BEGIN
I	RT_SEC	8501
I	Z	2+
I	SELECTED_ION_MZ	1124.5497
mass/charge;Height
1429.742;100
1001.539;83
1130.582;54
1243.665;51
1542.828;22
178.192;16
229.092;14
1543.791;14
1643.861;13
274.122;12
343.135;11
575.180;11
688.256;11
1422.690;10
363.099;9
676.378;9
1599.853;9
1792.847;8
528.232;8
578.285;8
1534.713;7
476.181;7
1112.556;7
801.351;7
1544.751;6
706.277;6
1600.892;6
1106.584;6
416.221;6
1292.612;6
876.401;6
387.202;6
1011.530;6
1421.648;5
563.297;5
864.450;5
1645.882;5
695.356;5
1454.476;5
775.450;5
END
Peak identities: 416.22 (y4), 563.30 (y5 +F), 676.38 (y6 +L), 775.45 (y7 +V), 1001.54 (y9 +PE), 1130.58 (y10 +E), 1243.67 (y11 +L), 1429.74 (y12 +W), 1542.83 (y13 +I), 1643.86 (y14 +T), 274.12 (b2 +LC[Carbamidomethyl]), 476.18 (b4 +SD), 706.28 (b6 +ET), 1112.56 (y10-H2O), 688.26 (b6-H2O), 801.35 (b7-H2O), 363.10 (int C[Carbamidomethyl]SD)
Sequences that fit:
#1 LC[Carbamidomethyl]SDETIWLEPEVLFSGPR | 99%
Mods: carbamidomethylation on C2; Chemical formula: C101H154N24O32S; Precursor mass error: -1.5 ppm; Backbone bonds with an ion: 12 of 18; Protein match: Retinoid isomerohydrolase (RPE65, Q16518); Taxon: Homo sapiens; Neutral mass: 2247.085 Da; Peptide ends: one end was not made by the enzyme

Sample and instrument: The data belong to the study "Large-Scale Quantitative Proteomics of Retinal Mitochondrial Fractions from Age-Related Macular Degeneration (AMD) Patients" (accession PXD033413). The sample analysed here came from Homo sapiens. The sample: material: retinal pigment epithelium, organelle-enriched fraction; clinical group: early AMD (Minnesota Grading System stage 2). Digestion enzyme: trypsin. MS used: Orbitrap Fusion Lumos.